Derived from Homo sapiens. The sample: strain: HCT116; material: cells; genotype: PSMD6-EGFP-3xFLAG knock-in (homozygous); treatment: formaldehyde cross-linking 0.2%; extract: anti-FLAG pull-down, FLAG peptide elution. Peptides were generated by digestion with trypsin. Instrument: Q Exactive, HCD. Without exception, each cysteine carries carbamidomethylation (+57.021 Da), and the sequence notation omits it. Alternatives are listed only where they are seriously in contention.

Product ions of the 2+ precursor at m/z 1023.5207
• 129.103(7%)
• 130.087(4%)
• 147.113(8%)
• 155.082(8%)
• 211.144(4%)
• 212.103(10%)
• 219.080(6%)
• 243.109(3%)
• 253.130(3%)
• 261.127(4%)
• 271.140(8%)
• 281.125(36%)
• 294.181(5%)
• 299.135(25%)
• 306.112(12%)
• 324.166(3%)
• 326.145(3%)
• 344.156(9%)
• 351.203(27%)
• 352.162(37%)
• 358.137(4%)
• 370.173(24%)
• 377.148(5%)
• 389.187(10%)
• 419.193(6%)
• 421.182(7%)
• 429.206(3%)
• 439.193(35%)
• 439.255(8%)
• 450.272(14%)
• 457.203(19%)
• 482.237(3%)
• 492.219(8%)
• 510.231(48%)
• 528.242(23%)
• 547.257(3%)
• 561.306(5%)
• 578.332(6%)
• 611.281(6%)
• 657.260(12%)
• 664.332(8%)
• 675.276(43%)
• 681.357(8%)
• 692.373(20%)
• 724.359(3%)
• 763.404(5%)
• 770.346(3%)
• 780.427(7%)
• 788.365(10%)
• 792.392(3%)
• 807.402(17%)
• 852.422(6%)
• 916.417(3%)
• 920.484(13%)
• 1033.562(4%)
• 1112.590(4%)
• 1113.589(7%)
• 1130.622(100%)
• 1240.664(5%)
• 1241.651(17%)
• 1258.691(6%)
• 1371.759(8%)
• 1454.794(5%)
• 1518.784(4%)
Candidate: [Delta:H(2)C(2)]-AGGSASAM[Oxidation]LQPLLDNQVGFK
Probability: 0.90
Alternatives: -
PTMs: an acetaldehyde adduct on the N-terminus and oxidation on M8
Calculated monoisotopic mass: 2045.0252 Da
Error: +0.8 ppm
Organism: Homo sapiens
Measured neutral mass: 2045.027 Da
Order not fixed by the main ion series: A1-G2
What each peak is:
mz,ion
129.103,y1-H2O
130.087,y1-NH3
147.113,y1
155.082,b2
211.144,internal PL
212.103,b3
219.080,internal AM[Oxidation]
243.109,internal NQ
261.127,internal M[Oxidation]L
271.140,a4
281.125,b4-H2O
294.181,y2
299.135,b4
306.112,internal SAM[Oxidation]
351.203,y3
352.162,b5-H2O
358.137,internal DNQ
370.173,b5
377.148,internal ASAM[Oxidation]
389.187,internal M[Oxidation]LQ
419.193,internal SAM[Oxidation]L
439.193,b6-H2O
439.255,internal PLLD
450.272,y4
457.203,b6
510.231,b7-H2O
528.242,b7
561.306,y5-NH3
578.332,y5
611.281,b8-CH4SO
657.260,b8-H2O
675.276,b8
681.357,internal PLLDNQ
692.373,y6
724.359,b9-CH4SO
770.346,b9-H2O
788.365,b9
807.402,y7
852.422,b10-CH4SO
916.417,b10
920.484,y8
1033.562,y9
1113.589,y10-NH3
1130.622,y10
1240.664,y11-H2O
1241.651,y11-NH3
1258.691,y11
1371.759,y12
1454.794,y13-CH4SO
1518.784,y13